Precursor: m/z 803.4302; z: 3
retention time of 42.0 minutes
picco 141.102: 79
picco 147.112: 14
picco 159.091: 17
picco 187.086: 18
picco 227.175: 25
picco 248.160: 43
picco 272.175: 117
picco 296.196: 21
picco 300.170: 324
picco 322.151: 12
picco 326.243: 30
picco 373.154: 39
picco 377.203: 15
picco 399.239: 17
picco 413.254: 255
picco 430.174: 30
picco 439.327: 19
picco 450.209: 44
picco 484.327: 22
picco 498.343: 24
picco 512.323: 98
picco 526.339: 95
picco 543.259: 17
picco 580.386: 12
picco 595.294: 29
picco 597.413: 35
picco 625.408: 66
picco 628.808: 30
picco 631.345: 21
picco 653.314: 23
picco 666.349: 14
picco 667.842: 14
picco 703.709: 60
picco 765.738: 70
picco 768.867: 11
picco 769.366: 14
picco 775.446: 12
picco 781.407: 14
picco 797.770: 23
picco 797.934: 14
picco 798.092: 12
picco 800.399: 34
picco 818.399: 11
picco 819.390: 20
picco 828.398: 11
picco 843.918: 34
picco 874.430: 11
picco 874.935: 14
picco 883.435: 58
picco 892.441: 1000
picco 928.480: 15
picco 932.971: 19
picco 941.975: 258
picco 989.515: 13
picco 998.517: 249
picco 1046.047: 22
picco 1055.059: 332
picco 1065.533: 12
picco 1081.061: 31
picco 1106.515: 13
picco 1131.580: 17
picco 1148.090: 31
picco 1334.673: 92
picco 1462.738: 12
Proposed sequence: IWLLVPSHQPATHFKFEETK - 99%
Mods: none | Error: -0.0 ppm | Matched intensity: 87% | Bonds covered: 16 of 19 | Precursor neutral mass: 2407.269 Da
Explained peaks:
- y1+, 147.112
- imm(W), 159.091
- int. LL, 227.175
- y2+, 248.160
- a2+, 272.175
- b2+, 300.170
- int. PSH, 322.151
- int. LLV, 326.243
- y3+, 377.203
- b3+, 413.254
- int. PSHQ, 450.209
- a4+, 498.343
- int. WLLV, 512.323
- b4+, 526.339
- a5+, 597.413
- b5+, 625.408
- y5+, 653.314
- y11++, 667.842
- y18+++, 703.709
- y19+++, 765.738
- y6+, 781.407
- y13++, 800.399
- y14++, 843.918
- y15-H2O++, 883.435
- y15++, 892.441
- y7+, 928.480
- y16-H2O++, 932.971
- y16++, 941.975
- y17-H2O++, 989.515
- y17++, 998.517
- y18-H2O++, 1046.047
- y18++, 1055.059
- y8+, 1065.533
- b18++, 1081.061
- b19++, 1131.580
- y19++, 1148.090
- y11+, 1334.673
- y12+, 1462.738

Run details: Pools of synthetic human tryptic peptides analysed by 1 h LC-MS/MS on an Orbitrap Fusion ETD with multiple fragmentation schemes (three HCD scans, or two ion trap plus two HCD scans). Experimental condition: run type: standard. Acquired with HCD fragmentation. The peptides are synthetic standards.